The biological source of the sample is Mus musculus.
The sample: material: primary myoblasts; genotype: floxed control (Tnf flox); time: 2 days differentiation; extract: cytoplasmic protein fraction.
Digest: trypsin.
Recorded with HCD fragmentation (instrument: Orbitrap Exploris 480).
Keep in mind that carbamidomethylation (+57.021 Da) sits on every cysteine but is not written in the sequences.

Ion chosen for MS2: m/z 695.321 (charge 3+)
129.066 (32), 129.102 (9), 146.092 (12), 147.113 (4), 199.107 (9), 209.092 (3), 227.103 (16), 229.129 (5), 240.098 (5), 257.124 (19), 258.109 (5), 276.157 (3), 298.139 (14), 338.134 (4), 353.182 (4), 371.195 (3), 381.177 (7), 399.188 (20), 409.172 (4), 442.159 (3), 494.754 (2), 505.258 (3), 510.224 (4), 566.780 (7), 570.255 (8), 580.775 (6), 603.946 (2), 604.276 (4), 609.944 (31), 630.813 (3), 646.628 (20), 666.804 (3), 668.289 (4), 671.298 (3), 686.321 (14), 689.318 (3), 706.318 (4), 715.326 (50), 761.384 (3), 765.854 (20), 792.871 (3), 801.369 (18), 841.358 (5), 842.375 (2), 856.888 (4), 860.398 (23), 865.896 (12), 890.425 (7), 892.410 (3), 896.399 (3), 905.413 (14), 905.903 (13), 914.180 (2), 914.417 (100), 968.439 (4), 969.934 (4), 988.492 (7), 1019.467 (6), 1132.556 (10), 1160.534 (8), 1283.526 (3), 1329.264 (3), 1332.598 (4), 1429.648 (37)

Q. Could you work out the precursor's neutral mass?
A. From (m/z − 1.00728) × 3 we get 2082.941 Da.

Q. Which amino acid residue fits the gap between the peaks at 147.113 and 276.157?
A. That is a gap of 129.044, so it matches glutamate (E) (residue mass 129.043).

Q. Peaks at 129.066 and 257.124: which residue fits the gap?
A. The gap amounts to 128.058; the matching residue is glutamine (Q) at residue mass 128.059.

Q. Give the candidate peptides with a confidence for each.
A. GAQPEATPGDGDKPEETQEK
Probability correct: 0.99
Other contenders: none

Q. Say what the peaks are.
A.
mz,ion
129.066,b2
129.102,y1-H2O
147.113,y1
199.107,int. TP
209.092,int. PE-H2O
227.103,int. PE
229.129,a3
240.098,b3-NH3
257.124,b3
258.109,int. QE
276.157,y2
298.139,int. PEA
399.188,int. PEAT
442.159,int. PGDGD
494.754,y8(2+)
505.258,y4
570.255,int. PGDGDK
580.775,y10(2+)
604.276,b13-NH3(2+)
609.944,y17(3+)
666.804,y12(2+)
689.318,precursor-H2O(3+)
706.318,y13-H2O(2+)
715.326,y13(2+)
765.854,y14(2+)
801.369,y15(2+)
842.375,y7-H2O
856.888,y16-H2O(2+)
860.398,y7
865.896,y16(2+)
896.399,b18-NH3(2+)
905.413,y17-H2O(2+)
905.903,y17-NH3(2+)
914.417,y17(2+)
969.934,y18-NH3(2+)
988.492,y8
1160.534,y10
1332.598,y12
1429.648,y13